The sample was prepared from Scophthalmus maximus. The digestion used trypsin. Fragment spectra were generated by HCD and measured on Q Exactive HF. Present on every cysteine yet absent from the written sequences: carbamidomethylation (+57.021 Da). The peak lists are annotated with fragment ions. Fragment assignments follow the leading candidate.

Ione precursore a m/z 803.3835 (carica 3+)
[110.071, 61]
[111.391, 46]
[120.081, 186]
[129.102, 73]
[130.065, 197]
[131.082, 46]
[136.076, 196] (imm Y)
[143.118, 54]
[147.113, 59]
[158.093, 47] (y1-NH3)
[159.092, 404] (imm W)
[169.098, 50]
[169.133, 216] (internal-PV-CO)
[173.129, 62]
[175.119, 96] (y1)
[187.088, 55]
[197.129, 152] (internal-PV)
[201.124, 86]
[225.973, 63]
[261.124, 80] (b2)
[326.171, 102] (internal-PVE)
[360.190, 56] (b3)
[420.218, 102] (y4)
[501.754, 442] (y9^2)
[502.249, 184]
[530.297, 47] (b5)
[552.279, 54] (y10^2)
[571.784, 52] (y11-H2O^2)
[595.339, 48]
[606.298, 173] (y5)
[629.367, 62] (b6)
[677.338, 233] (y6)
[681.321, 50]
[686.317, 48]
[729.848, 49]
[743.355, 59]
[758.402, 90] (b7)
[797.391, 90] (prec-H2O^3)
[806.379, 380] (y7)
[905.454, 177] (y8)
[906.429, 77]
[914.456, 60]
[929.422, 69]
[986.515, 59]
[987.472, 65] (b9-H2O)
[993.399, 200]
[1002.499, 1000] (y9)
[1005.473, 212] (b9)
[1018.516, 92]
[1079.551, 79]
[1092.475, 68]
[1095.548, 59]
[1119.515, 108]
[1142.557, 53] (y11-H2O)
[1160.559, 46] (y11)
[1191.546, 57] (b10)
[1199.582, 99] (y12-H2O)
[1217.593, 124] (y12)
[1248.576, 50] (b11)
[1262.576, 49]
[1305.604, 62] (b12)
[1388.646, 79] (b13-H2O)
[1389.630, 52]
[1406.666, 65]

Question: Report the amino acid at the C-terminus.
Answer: R = arginine.

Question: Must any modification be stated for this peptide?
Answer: No modification to report.

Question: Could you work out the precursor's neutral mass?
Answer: 2407.129 Da, i.e. (m/z − 1.00728) × 3.

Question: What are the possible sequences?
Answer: YPVGLVESCWGGTPVEAWSSAR - 0.99

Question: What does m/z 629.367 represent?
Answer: Peak at m/z 629.367, assigned b6: the first 6 residues (YPVGLV), charge 1+.

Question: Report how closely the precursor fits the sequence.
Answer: Compared with the calculated m/z (803.3828), the error amounts to +0.8 ppm.

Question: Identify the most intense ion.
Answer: The ion y9 accounts for m/z 1002.499: the last 9 residues (PVEAWSSAR), charge 1+.